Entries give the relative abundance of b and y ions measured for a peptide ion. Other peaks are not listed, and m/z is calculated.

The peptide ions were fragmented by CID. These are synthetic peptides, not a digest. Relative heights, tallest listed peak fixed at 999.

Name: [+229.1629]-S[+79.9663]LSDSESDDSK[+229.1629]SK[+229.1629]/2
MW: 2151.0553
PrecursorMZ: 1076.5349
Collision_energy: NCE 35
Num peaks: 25
376.28 80 y1
463.31 70 y2
597.28 20 b3
612.85 20 y7 2+
677.37 20 y8 2+
712.31 490 b4
720.88 40 y9 2+
820.57 70 y3
878.45 170 y12 2+
888.90 380 b12 2+
907.60 999 y4
928.39 120 b6
1015.42 80 b7
1022.62 659 y5
1130.45 300 b8
1137.65 60 y6
1224.68 160 y7
1245.47 330 b9
1332.50 10 b10
1353.73 20 y8
1440.76 599 y9
1555.79 40 y10
1642.82 40 y11
1755.90 30 y12
1776.79 10 b12

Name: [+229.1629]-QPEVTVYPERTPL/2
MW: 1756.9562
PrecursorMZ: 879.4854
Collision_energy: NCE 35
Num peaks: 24
330.20 174 y3
358.23 413 b1
486.30 87 y4
584.32 195 b3
587.83 43 y10 2+
615.35 22 y5
652.35 22 y11 2+
683.39 130 b4
700.87 130 y12 2+
712.40 217 y6
714.89 239 b10 2+
765.41 282 b11 2+
784.44 195 b5
813.94 543 b12 2+
883.51 43 b6
974.53 65 y8
1046.57 239 b7
1075.58 174 y9
1174.65 152 y10
1272.67 87 b9
1303.69 22 y11
1400.74 999 y12
1428.77 22 b10
1529.82 43 b11

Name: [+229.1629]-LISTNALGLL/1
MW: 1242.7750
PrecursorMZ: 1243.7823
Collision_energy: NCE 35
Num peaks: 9
456.34 80 b2
543.37 50 b3
644.42 60 b4
758.46 240 b5
829.50 470 b6
901.54 10 y9
942.58 689 b7
999.60 529 b8
1112.69 999 b9

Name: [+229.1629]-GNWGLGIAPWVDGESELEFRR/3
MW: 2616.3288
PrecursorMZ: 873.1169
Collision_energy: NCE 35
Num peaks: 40
287.19 30 b1
360.71 90 y5 2+
401.23 50 b2
425.23 20 y6 2+
468.75 240 y7 2+
478.29 80 y3
533.27 20 y8 2+
561.78 999 y9 2+
587.31 100 b3
607.33 20 y4
619.29 40 y10 2+
644.34 110 b4
668.83 40 y11 2+
720.42 50 y5
757.42 190 b5
761.87 20 y12 2+
810.39 220 y13 2+
814.44 250 b6
845.91 190 y14 2+
849.46 60 y6
902.45 20 y15 2+
927.52 260 b7
930.97 90 y16 2+
936.49 50 y7
987.51 70 y17 2+
998.56 460 b8
1016.02 220 y18 2+
1065.53 70 y8
1095.61 30 b9
1109.06 70 y19 2+
1122.55 160 y9
1166.08 50 y20 2+
1222.12 260 b20 2+
1237.58 20 y10
1281.69 20 b10
1380.76 50 b11
1495.79 390 b12
1619.78 10 y13
1681.85 30 b14
1897.93 20 b16

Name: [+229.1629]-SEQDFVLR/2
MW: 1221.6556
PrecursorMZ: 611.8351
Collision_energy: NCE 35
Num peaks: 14
175.12 30 y1
288.20 20 y2
317.20 30 b1
387.27 20 y3
446.24 100 b2
534.34 929 y4
574.30 50 b3
649.37 30 y5
689.33 999 b4
777.43 100 y6
836.40 190 b5
906.47 50 y7
935.47 260 b6
1048.55 180 b7